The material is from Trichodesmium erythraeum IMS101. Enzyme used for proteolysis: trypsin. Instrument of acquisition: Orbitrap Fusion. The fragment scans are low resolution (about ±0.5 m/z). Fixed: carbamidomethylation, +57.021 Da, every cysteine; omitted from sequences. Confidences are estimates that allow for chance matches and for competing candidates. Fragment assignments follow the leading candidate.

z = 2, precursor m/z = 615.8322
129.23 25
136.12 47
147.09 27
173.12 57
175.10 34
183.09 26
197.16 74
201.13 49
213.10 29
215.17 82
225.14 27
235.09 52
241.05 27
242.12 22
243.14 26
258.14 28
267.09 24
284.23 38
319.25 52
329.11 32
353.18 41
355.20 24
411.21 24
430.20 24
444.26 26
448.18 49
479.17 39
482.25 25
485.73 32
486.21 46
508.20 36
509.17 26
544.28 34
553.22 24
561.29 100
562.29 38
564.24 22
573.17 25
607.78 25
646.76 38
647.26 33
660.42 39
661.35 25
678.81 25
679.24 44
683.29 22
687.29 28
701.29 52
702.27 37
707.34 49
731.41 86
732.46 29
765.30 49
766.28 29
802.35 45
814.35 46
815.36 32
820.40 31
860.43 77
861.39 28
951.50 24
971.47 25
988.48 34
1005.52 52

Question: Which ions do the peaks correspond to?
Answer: {"y1+ +K": 147.09, "y3+ +TA": 319.25, "y4+ +E": 448.18, "y5+ +L": 561.29, "y6+ +V": 660.42, "y7+ +A": 731.41, "y8+ +E": 860.43, "y9+ +Q": 988.48, "b2+ +EI": 243.14, "y4-H2O+": 430.20, "y9-NH3+": 971.47, "b2-H2O+": 225.14, "b3-H2O+": 353.18, "b4-H2O+": 482.25, "b5-H2O+": 553.22, "a2+": 215.17, "y5+ 13C": 562.29, "y7+ 13C": 732.46, "y8+ 13C": 861.39}

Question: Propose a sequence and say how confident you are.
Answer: EIQEAVLETAK
Reliability: high, 99%

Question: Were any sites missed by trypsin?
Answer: No missed cleavages.

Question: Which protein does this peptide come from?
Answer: Methylthioribose-1-phosphate isomerase (mtnA, Q113K5), residues 120 to 130.

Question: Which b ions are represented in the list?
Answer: b2.

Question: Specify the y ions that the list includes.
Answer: y1, y3, y4, y5, y6, y7, y8 and y9.